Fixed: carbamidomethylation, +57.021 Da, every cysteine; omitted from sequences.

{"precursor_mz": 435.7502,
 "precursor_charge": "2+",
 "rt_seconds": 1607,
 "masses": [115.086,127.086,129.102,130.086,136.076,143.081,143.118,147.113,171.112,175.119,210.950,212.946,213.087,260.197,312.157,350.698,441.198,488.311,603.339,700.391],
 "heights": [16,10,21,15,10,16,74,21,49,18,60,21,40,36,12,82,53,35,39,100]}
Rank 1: VAPDVELK
Assignment confidence: 0.98
Other contenders: none
Modified residues: none
Elemental formula: C39H67N9O13
Calculated mass: 869.4858 Da
Backbone bonds with an ion: 5 of 7
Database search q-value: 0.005
Neutral mass: 869.486 Da
Fragment annotation: 129.102 -> y1-H2O, 130.086 -> y1-NH3, 143.118 -> a2, 147.113 -> y1, 171.112 -> b2, 213.087 -> PD internal, 260.197 -> y2, 312.157 -> PDV internal, 350.698 -> y6++, 441.198 -> PDVE internal, 488.311 -> y4, 603.339 -> y5, 700.391 -> y6

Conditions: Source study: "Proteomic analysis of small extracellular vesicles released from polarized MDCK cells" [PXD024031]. Origin (species): Canis lupus familiaris. Experimental condition: strain: MDCK; material: small extracellular vesicles (100,000 g pellet) from conditioned medium; medium: culture medium without fetal bovine serum. The sample was digested using trypsin. These spectra were measured on Q Exactive.